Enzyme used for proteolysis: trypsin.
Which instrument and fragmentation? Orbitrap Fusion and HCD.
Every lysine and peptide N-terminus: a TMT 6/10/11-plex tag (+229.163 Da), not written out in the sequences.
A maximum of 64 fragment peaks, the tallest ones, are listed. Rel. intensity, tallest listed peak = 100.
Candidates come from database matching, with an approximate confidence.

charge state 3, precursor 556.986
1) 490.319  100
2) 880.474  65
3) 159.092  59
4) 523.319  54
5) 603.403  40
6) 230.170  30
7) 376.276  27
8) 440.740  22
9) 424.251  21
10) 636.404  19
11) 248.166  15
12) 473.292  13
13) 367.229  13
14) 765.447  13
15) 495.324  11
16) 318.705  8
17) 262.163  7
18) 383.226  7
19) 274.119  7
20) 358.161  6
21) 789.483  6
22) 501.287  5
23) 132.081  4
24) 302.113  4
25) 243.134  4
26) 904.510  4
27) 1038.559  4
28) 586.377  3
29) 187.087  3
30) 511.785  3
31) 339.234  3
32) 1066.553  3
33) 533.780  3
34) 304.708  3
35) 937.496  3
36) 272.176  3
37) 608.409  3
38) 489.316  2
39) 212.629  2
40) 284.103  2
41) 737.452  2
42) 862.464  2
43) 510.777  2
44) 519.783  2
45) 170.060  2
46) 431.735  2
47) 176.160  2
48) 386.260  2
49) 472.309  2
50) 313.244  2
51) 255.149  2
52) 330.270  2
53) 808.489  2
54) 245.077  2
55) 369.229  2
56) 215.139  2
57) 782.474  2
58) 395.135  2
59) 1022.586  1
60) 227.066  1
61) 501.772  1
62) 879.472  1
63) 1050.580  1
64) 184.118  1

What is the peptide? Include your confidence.
HGVLEDWLNK (confidence 0.99)

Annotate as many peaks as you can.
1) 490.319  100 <y2>
2) 880.474  65 <b6>
3) 159.092  59 <immonium W>
4) 523.319  54 <b3>
5) 603.403  40 <y3>
6) 230.170  30 <whole tag>
7) 376.276  27 <y1>
8) 440.740  22 <b6 2+>
9) 424.251  21 <b2>
10) 636.404  19 <b4>
11) 248.166  15 <?>
12) 473.292  13 <y2-NH3>
13) 367.229  13 <b1>
14) 765.447  13 <b5>
15) 495.324  11 <a3>
16) 318.705  8 <b4 2+>
17) 262.163  7 <b3 2+>
18) 383.226  7 <b5 2+>
19) 274.119  7 <internal-DW-CO>
20) 358.161  6 <internal-LED>
21) 789.483  6 <y4>
22) 501.287  5 <?>
23) 132.081  4 <?>
24) 302.113  4 <internal-DW>
25) 243.134  4 <internal-LE>
26) 904.510  4 <y5>
27) 1038.559  4 <a7>
28) 586.377  3 <y3-NH3>
29) 187.087  3 <?>
30) 511.785  3 <?>
31) 339.234  3 <a1>
32) 1066.553  3 <b7>
33) 533.780  3 <b7 2+>
34) 304.708  3 <?>
35) 937.496  3 <?>
36) 272.176  3 <?>
37) 608.409  3 <a4>
38) 489.316  2 <?>
39) 212.629  2 <b2 2+>
40) 284.103  2 <?>
41) 737.452  2 <a5>
42) 862.464  2 <b6-H2O>
43) 510.777  2 <?>
44) 519.783  2 <?>
45) 170.060  2 <?>
46) 431.735  2 <b6-H2O 2+>
47) 176.160  2 <?>
48) 386.260  2 <?>
49) 472.309  2 <y2-H2O>
50) 313.244  2 <?>
51) 255.149  2 <?>
52) 330.270  2 <?>
53) 808.489  2 <?>
54) 245.077  2 <internal-ED>
55) 369.229  2 <?>
56) 215.139  2 <internal-LE-CO>
57) 782.474  2 <?>
58) 395.135  2 <?>
59) 1022.586  1 <?>
60) 227.066  1 <internal-ED-H2O>
61) 501.772  1 <?>
62) 879.472  1 <?>
63) 1050.580  1 <?>
64) 184.118  1 <b1 2+>

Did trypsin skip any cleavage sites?
Zero missed sites.